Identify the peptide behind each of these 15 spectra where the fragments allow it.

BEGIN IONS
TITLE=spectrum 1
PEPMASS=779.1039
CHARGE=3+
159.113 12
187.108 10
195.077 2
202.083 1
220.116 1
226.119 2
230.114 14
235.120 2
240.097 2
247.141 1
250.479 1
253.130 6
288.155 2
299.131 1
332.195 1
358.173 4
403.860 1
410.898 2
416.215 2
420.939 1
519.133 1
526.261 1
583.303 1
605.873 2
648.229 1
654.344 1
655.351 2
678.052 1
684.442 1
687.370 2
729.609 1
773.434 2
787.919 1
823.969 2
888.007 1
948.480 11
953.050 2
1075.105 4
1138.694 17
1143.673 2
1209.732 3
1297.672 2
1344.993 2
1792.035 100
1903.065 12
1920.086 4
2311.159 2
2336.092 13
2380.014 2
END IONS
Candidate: SVTQQPGSEVIAPQKTPAQLKK
Match confidence: 90%
Elemental formula: C102H175N29O33 | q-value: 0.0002 | From protein: Valine--tRNA ligase (Vars1, Q9Z1Q9) | Location: 215-236 | Species: Mus musculus
Annotated peaks:
| m/z | ion |
|---|---|
| 684.442 | y6 |
| 1138.694 | y10 |
| 1209.732 | y11 |
| 1792.035 | y17 |
| 1920.086 | y18 |
| 1075.105 | y20++ |
| 187.108 | b2 |
| 288.155 | b3 |
| 416.215 | b4 |
| 888.007 | y17-NH3++ |
| 1903.065 | y18-NH3 |
| 526.261 | b5-H2O |
| 159.113 | a2 |
| 773.434 | p-NH3+++ |
| 226.119 | QP internal |
| 230.114 | TQ internal |
| 358.173 | TQQ internal |

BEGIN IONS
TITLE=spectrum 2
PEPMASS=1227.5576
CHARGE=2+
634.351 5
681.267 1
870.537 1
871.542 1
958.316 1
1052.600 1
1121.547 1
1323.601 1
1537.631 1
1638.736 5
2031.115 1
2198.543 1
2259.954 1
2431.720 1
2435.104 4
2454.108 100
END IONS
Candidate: SSIQEDGVSEVSDKDEDSLASTR
Match confidence: 60%
Annotated peaks:
| m/z | ion |
|---|---|
| 634.351 | y6 |
| 1121.547 | y10 |
| 1323.601 | y12 |
| 1638.736 | y15 |
| 2454.108 | p |

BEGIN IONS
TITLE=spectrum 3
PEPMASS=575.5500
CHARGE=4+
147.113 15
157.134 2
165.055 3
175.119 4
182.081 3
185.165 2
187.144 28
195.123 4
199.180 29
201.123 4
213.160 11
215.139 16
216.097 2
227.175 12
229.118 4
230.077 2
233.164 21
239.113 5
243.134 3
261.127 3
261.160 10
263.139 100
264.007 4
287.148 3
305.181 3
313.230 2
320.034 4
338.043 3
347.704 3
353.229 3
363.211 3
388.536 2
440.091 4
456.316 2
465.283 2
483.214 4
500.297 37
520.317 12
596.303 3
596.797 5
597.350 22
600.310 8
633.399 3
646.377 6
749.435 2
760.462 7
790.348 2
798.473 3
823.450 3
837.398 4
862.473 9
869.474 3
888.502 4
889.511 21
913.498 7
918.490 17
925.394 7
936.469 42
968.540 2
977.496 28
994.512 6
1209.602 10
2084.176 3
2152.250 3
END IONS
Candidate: IITHPNFNGNTLDNDIM(+15.99)LIK
Match confidence: 99%
Elemental formula: C101H163N27O32S | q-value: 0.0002 | From protein: Trypsin (P00761) | Location: 78-97 | Species: Sus scrofa
Annotated peaks:
| m/z | ion |
|---|---|
| 147.113 | y1 |
| 187.144 | y3++ |
| 520.317 | y4 |
| 633.399 | y5 |
| 862.473 | y7 |
| 977.496 | y8 |
| 227.175 | b2 |
| 465.283 | b4 |
| 823.450 | b7 |
| 994.512 | b9 |
| 1209.602 | b11 |
| 456.316 | y4-CH4SO |
| 798.473 | y7-CH4SO |
| 913.498 | y8-CH4SO |
| 596.303 | b11-H2O++ |
| 596.797 | b11-NH3++ |
| 199.180 | a2 |

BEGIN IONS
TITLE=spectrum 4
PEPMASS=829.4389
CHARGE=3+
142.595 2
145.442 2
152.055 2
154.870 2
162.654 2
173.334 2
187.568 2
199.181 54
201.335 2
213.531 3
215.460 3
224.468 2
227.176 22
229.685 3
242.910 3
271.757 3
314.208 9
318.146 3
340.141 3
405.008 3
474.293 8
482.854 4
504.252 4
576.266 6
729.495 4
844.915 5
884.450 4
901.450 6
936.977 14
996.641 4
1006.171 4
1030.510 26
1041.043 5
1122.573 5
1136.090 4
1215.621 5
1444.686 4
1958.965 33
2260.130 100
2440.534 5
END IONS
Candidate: LISLTSALDDNKDGNINIDDLVK
Match confidence: 90%
Elemental formula: C106H180N28O40 | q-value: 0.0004 | From protein: Mitochondrial proton/calcium exchanger protein (Letm1, Q9Z2I0) | Location: 667-689 | Species: Mus musculus
Annotated peaks:
| m/z | ion |
|---|---|
| 474.293 | y4 |
| 1215.621 | y11 |
| 1958.965 | y18 |
| 1030.510 | y19++ |
| 2260.130 | y21 |
| 227.176 | b2 |
| 314.208 | b3 |
| 884.450 | b17-NH3++ |
| 199.181 | a2 |

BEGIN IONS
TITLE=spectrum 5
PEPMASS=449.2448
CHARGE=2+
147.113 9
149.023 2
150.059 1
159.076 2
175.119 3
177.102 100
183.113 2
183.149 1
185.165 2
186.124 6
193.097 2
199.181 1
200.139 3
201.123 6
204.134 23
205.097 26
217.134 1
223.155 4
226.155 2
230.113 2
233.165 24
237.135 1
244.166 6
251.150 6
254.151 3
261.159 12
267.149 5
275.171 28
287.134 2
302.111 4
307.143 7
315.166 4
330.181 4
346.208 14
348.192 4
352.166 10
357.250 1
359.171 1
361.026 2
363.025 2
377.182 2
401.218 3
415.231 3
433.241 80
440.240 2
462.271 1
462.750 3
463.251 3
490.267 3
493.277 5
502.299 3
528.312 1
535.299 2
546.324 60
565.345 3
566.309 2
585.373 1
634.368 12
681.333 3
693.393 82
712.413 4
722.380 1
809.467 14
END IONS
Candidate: GFFLSAAGK
Match confidence: 99%
Elemental formula: C43H64N10O11 | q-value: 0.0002 | From protein: tRNA-splicing endonuclease subunit Sen34 (Tsen34, Q8BMZ5) | Location: 237-245 | Species: Mus musculus
Annotated peaks:
| m/z | ion |
|---|---|
| 147.113 | y1 |
| 204.134 | y2 |
| 275.171 | y3 |
| 346.208 | y4 |
| 433.241 | y5 |
| 546.324 | y6 |
| 693.393 | y7 |
| 205.097 | b2 |
| 352.166 | b3 |
| 186.124 | y2-H2O |
| 415.231 | y5-H2O |
| 528.312 | y6-H2O |
| 177.102 | a2 |
| 440.240 | p-H2O++ |
| 159.076 | SA internal |
| 183.113 | LS-H2O internal |
| 201.123 | LS internal |
| 230.113 | SAA internal |
| 233.165 | FL-CO internal |
| 261.159 | FL internal |
| 287.134 | SAAG internal |
| 330.181 | FLS-H2O internal |
| 348.192 | FLS internal |

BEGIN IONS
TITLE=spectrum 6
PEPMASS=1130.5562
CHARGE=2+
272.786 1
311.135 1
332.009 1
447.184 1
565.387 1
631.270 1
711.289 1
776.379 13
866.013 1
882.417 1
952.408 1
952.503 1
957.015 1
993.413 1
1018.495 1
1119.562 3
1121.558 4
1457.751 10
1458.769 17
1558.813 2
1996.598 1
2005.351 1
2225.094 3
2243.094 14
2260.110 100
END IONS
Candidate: EAQSSQATPLQTNKPGSSEATK
Match confidence: 60%
Annotated peaks:
| m/z | ion |
|---|---|
| 776.379 | y8 |
| 1119.562 | y11 |
| 1457.751 | y14 |
| 1558.813 | y15 |
| 631.270 | b6 |
| 311.135 | b3-H2O |
| 1121.558 | p-H2O++ |
| 2260.110 | p |

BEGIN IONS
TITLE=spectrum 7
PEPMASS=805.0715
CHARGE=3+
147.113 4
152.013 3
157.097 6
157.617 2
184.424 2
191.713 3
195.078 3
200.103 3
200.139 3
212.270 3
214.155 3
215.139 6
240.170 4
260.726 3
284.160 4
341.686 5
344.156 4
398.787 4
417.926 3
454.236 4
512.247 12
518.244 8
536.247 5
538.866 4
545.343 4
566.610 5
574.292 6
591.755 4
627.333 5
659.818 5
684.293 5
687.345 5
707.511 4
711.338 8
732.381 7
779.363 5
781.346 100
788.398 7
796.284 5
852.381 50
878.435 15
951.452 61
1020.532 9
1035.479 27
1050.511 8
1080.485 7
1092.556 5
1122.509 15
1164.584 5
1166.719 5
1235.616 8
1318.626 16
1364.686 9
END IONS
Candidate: ELLEDHGLLSGAQVVAPGDSYSR
Match confidence: 90%
Elemental formula: C104H165N29O37 | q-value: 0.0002 | From protein: Probable ATP-dependent RNA helicase DHX34 (Dhx34, Q9DBV3) | Location: 691-713 | Species: Mus musculus
Annotated peaks:
| m/z | ion |
|---|---|
| 512.247 | y4 |
| 684.293 | y6 |
| 781.346 | y7 |
| 852.381 | y8 |
| 951.452 | y9 |
| 1050.511 | y10 |
| 1020.532 | b9 |
| 1164.584 | b11 |
| 1235.616 | b12 |
| 215.139 | a2 |
| 200.103 | AQ internal |
| 344.156 | SGAQ internal |

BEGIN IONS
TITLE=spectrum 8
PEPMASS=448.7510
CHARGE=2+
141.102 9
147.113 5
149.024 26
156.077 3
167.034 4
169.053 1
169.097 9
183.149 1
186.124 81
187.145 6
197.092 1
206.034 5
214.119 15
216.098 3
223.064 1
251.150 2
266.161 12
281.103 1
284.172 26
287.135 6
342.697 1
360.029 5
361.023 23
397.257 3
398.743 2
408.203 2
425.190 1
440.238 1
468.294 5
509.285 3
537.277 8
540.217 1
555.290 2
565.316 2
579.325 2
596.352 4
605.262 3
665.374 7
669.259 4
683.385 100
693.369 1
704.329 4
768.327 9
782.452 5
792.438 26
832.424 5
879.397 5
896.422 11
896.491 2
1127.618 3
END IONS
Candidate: NVSQAIHK
Match confidence: 99%
Elemental formula: C38H65N13O12 | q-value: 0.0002
Annotated peaks:
| m/z | ion |
|---|---|
| 147.113 | y1 |
| 284.172 | y2 |
| 397.257 | y3 |
| 468.294 | y4 |
| 596.352 | y5 |
| 683.385 | y6 |
| 782.452 | y7 |
| 214.119 | b2 |
| 266.161 | y2-H2O |
| 579.325 | y5-NH3 |
| 665.374 | y6-H2O |
| 197.092 | b2-NH3 |
| 186.124 | a2 |
| 440.238 | p-NH3++ |
| 896.491 | p |
| 216.098 | SQ internal |
| 251.150 | IH internal |
| 287.135 | SQA internal |

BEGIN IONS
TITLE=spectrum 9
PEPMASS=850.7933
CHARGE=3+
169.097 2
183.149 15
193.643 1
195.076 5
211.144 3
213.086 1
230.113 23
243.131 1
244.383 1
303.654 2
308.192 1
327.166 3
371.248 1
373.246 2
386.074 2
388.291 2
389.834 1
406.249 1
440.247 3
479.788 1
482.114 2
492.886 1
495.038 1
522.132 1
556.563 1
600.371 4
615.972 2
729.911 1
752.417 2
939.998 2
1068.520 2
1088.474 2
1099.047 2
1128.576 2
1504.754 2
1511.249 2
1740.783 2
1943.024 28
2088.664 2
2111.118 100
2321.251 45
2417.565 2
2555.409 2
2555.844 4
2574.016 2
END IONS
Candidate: TQPIPAPVEDSVSSTIEAKPDLKK
Match confidence: 90%
Elemental formula: C112H188N28O39 | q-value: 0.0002 | From protein: Cytoskeleton-associated protein 5 (Ckap5, A2AGT5) | Location: 1103-1126 | Species: Mus musculus
Annotated peaks:
| m/z | ion |
|---|---|
| 388.291 | y3 |
| 600.371 | y5 |
| 1943.024 | y18 |
| 2111.118 | y20 |
| 2321.251 | y22 |
| 230.113 | b2 |
| 327.166 | b3 |
| 440.247 | b4 |
| 213.086 | b2-NH3 |
| 169.097 | PA internal |
| 183.149 | PI-CO internal |
| 211.144 | PI internal |

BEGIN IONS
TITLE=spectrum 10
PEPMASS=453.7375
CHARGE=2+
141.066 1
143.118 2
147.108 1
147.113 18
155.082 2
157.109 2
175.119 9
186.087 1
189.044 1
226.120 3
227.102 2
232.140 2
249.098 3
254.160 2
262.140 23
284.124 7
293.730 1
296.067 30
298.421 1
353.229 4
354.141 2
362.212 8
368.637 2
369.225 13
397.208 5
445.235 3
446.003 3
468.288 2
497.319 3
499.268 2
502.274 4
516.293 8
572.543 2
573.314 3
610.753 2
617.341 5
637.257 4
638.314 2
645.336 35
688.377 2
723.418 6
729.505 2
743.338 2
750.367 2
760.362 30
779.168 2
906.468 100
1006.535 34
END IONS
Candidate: RPVYEDK
Match confidence: 99%
Elemental formula: C40H63N11O13 | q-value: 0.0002 | From protein: Eukaryotic translation initiation factor 5B (Eif5b, Q05D44) | Location: 442-448 | Species: Mus musculus
Annotated peaks:
| m/z | ion |
|---|---|
| 147.113 | y1 |
| 262.140 | y2 |
| 750.367 | y6 |
| 254.160 | b2 |
| 353.229 | b3 |
| 516.293 | b4 |
| 645.336 | b5 |
| 760.362 | b6 |
| 499.268 | b4-NH3 |
| 743.338 | b6-NH3 |
| 617.341 | a5 |
| 906.468 | p |

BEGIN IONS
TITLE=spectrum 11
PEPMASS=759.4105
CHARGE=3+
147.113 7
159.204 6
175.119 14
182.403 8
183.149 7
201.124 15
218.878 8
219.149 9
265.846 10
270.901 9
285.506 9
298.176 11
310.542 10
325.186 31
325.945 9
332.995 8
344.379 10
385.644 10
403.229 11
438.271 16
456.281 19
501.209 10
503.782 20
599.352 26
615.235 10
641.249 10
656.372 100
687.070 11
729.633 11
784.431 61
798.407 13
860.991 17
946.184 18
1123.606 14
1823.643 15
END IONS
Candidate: LGATIPLSVDEGPELQGPVIDR
Match confidence: 90%
Elemental formula: C100H166N26O34 | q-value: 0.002 | From protein: DNA-directed RNA polymerase I subunit RPA12 (Polr1h, Q791N7) | Location: 61-82 | Species: Mus musculus
Annotated peaks:
| m/z | ion |
|---|---|
| 175.119 | y1 |
| 403.229 | y3 |
| 599.352 | y5 |
| 656.372 | y6 |
| 784.431 | y7 |
| 1123.606 | y10 |
| 456.281 | b5 |
| 325.186 | b4-H2O |
| 438.271 | b5-H2O |
| 201.124 | LS internal |
| 298.176 | PLS internal |

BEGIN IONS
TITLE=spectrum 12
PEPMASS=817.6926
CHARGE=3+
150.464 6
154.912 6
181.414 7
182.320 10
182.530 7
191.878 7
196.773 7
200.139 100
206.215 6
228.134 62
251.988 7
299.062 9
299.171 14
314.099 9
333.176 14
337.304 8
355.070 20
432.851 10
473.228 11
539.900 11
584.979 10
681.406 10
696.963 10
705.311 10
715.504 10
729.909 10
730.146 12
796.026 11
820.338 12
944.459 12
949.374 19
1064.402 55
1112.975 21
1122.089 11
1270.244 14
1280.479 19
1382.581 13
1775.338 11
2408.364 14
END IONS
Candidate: NLAKPGVTSTSDSEDEDDQEGEK
Match confidence: 90%
Elemental formula: C97H155N27O47 | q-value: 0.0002 | From protein: PC4 and SFRS1-interacting protein (Psip1, Q99JF8) | Location: 262-284 | Species: Mus musculus
Annotated peaks:
| m/z | ion |
|---|---|
| 333.176 | y3 |
| 705.311 | y6 |
| 820.338 | y7 |
| 949.374 | y8 |
| 1064.402 | y9 |
| 1280.479 | y11 |
| 228.134 | b2 |
| 299.171 | b3 |
| 200.139 | a2 |

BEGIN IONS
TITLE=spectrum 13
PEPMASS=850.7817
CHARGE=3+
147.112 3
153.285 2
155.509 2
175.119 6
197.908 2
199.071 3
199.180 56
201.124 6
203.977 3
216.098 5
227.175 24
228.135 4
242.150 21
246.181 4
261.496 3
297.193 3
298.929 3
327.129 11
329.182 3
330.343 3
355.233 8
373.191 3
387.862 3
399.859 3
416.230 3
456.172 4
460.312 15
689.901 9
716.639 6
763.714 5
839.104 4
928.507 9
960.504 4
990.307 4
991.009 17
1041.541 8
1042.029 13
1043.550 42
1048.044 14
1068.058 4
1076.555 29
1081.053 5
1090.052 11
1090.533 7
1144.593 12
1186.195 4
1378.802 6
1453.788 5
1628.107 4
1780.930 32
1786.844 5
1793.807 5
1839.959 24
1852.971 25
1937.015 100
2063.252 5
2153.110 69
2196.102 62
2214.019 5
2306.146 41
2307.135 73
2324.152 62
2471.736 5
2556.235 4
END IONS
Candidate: IIQNTEAGTEDYKDLSQALSLIK
Match confidence: 90%
Elemental formula: C111H184N28O40 | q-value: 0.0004 | From protein: Rho guanine nucleotide exchange factor 18 (Arhgef18, Q6P9R4) | Location: 651-673 | Species: Mus musculus
Annotated peaks:
| m/z | ion |
|---|---|
| 147.112 | y1 |
| 460.312 | y4 |
| 1378.802 | y12 |
| 689.901 | y12++ |
| 1780.930 | y16 |
| 991.009 | y18++ |
| 1041.541 | y19++ |
| 2196.102 | y20 |
| 2324.152 | y21 |
| 227.175 | b2 |
| 355.233 | b3 |
| 2306.146 | y21-H2O |
| 2307.135 | y21-NH3 |
| 199.180 | a2 |
| 201.124 | LS internal |
| 216.098 | NT internal |
| 242.150 | IQ internal |
| 329.182 | LSQ internal |

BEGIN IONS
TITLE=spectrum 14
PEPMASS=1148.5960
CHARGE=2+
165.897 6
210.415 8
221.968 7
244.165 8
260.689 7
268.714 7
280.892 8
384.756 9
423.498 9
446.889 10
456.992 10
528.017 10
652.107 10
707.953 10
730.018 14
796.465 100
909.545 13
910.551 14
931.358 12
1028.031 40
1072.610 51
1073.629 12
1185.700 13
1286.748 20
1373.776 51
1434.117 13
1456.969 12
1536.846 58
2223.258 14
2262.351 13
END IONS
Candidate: ELPDGTFYSTLYLPINSPLR
Match confidence: 90%
Elemental formula: C107H162N24O32 | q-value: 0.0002 | From protein: Endoribonuclease Dicer (Dicer1, Q8R418) | Location: 657-676 | Species: Mus musculus
Annotated peaks:
| m/z | ion |
|---|---|
| 796.465 | y7 |
| 909.545 | y8 |
| 1072.610 | y9 |
| 1185.700 | y10 |
| 1286.748 | y11 |
| 1373.776 | y12 |
| 1536.846 | y13 |
| 910.551 | y8 M+1 |

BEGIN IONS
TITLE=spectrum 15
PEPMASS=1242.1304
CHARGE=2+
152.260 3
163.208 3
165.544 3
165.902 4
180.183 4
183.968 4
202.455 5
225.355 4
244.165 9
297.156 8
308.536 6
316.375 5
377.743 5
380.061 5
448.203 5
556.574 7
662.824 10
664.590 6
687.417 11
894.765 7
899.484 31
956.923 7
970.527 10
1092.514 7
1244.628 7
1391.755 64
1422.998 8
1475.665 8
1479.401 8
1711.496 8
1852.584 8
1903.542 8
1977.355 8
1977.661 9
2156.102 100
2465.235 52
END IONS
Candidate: QGAAPQAENGPAPGPAVAPSVATEAPK
Match confidence: 60%
Annotated peaks:
| m/z | ion |
|---|---|
| 244.165 | y2 |
| 899.484 | y9 |
| 970.527 | y10 |
| 1391.755 | y15 |
| 2156.102 | y23 |
| 1092.514 | b12 |
| 297.156 | APQ internal |

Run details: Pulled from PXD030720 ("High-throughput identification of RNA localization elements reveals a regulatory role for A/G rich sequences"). Material from Mus musculus was analysed. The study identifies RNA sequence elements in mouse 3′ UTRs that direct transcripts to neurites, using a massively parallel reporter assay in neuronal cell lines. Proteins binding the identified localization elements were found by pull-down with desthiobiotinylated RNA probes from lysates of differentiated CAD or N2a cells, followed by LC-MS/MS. Digest: trypsin. MS instrument: Q Exactive HF. Fragment m/z values are singly charged equivalents where a charge could be assigned, and as recorded otherwise.